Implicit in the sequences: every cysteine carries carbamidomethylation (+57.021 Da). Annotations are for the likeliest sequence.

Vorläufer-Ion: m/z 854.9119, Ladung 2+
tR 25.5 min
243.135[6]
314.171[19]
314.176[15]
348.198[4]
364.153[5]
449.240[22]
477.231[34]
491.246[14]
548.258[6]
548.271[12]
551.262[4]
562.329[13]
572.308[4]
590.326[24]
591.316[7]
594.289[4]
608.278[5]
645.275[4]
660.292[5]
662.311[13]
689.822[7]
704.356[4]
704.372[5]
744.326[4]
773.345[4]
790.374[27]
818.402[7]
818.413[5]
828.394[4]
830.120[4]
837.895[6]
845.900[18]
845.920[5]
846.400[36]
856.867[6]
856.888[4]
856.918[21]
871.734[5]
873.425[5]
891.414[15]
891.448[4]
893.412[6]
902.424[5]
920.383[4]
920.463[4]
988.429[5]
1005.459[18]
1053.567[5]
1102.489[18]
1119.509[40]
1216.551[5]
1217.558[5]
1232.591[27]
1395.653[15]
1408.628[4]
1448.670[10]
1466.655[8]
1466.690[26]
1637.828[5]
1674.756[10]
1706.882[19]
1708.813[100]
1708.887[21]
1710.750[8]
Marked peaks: b2 at 243.14 | b3 at 314.17 | int. EAY at 364.15 | a4 at 449.24 | b4 at 477.23 | y5 at 491.25 | y6 at 548.27 | b5-H2O at 572.31 | b5 at 590.33 | y12-NH3²⁺ at 608.28 | y7-NH3 at 645.28 | y7 at 662.31 | y13-NH3²⁺ at 689.82 | b6 at 704.36 | y8-NH3 at 773.35 | y8 at 790.37 | b7 at 818.40 | precursor-H2O²⁺ at 845.90 | precursor-NH3²⁺ at 846.40 | y9 at 891.41 | b8-NH3 at 902.42 | y10-NH3 at 988.43 | y10 at 1005.46 | y11-NH3 at 1102.49 | y11 at 1119.51 | y12 at 1232.59 | y13 at 1395.65 | y14-H2O at 1448.67 | y14 at 1466.69 | precursor at 1708.81
Top candidate: LEAYINNTQNGGSAEK
Chance of being right: 99%
Chemical formula: C71H113N21O28; Calculated monoisotopic mass: 1707.8064 Da; Backbone bonds with an ion: 10 of 15; Observed mass: 1707.809 Da; Residues whose order the peaks leave open: L1-E2, G12-K16

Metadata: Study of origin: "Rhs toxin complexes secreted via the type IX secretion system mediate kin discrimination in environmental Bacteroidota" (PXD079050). The analysed material came from Chryseobacterium nematophagum. Recorded for this sample: material: culture supernatant (secreted proteins); genotype: wild type; time: overnight culture; extract: TCA precipitation. Enzyme used for proteolysis: trypsin. The spectra were recorded on timsTOF HT.